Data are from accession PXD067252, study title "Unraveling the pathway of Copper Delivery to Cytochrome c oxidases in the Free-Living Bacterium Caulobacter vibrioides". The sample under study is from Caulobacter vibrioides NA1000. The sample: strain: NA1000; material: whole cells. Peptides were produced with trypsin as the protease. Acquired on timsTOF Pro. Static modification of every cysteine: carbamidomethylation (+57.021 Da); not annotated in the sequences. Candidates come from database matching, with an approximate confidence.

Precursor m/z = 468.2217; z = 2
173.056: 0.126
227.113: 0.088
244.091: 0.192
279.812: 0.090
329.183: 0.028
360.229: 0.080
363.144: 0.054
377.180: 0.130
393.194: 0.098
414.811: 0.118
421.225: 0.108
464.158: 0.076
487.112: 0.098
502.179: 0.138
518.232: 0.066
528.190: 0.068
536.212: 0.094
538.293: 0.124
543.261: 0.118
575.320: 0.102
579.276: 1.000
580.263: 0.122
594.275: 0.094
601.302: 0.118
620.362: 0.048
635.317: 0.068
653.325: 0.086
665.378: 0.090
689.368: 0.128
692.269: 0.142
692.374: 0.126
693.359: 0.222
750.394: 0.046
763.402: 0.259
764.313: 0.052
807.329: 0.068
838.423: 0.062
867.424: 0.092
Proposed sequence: DGALWMSR
Confidence: 0.98
Lower-ranked matches: none close
Elemental formula: C40H62N12O12S | Theoretical neutral mass: 934.4331 Da | Error: -4.5 ppm | Matched intensity: 40% | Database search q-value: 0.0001 | Protein: 3-oxoacyl-ACP synthase (CCNA_00907, A0A0H3C839) | Protein positions: 76-83 | Protein's organism: Caulobacter vibrioides | Order not shown by the fragments: D1-G2, M6-R8
Assigned peaks:
ion	m/z
y3	393.194
y4	579.276
y5	692.374
y6	763.402
b2	173.056
b3	244.091
b5	543.261